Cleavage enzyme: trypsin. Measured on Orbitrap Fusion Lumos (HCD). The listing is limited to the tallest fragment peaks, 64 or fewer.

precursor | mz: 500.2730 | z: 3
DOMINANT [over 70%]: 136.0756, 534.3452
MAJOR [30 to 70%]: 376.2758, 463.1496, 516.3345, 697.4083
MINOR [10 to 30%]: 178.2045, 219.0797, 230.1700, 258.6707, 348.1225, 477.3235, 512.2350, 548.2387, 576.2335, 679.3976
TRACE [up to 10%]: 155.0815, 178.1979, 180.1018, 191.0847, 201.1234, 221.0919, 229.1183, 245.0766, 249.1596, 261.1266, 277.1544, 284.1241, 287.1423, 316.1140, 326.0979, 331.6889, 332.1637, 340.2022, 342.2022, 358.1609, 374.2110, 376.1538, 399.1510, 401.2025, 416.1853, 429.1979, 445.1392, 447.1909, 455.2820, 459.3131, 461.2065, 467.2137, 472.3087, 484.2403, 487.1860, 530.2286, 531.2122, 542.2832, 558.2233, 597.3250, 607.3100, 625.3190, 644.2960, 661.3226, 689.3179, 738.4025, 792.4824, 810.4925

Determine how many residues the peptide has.
11 residues long.

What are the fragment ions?
376.2758 is y1+ +K(tmt), 477.3235 is y2+ +T, 534.3452 is y3+ +G, 697.4083 is y4+ +Y, 810.4925 is y5+ +L, 219.0797 is b2+ +M(ox)A, 348.1225 is b3+ +E, 463.1496 is b4+ +D, 576.2335 is b5+ +L, 689.3179 is b6+ +I, 459.3131 is y2-H2O+, 516.3345 is y3-H2O+, 258.6707 is y3-H2O++, 679.3976 is y4-H2O+, 340.2022 is y4-H2O++, 792.4824 is y5-H2O+, 155.0815 is b2-CH4SO+, 284.1241 is b3-CH4SO+, 399.1510 is b4-CH4SO+, 445.1392 is b4-H2O+, 512.2350 is b5-CH4SO+, 558.2233 is b5-H2O+, 625.3190 is b6-CH4SO+, 738.4025 is b7-CH4SO+, 191.0847 is a2+, 548.2387 is a5+, 661.3226 is a6+, 201.1234 is int. DL-CO, 221.0919 is int. YG, 229.1183 is int. DL, 245.0766 is int. ED, 249.1596 is int. LY-CO, 277.1544 is int. LY, 316.1140 is int. AED, 342.2022 is int. DLI, 358.1609 is int. EDL, 429.1979 is int. AEDL, 136.0756 is immonium Y, 230.1700 is whole tag

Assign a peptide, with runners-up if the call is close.
* M(ox)AEDLILYGTK(tmt) (99%)

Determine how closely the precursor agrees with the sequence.
The computed m/z is 500.2723; the error is therefore +1.3 ppm.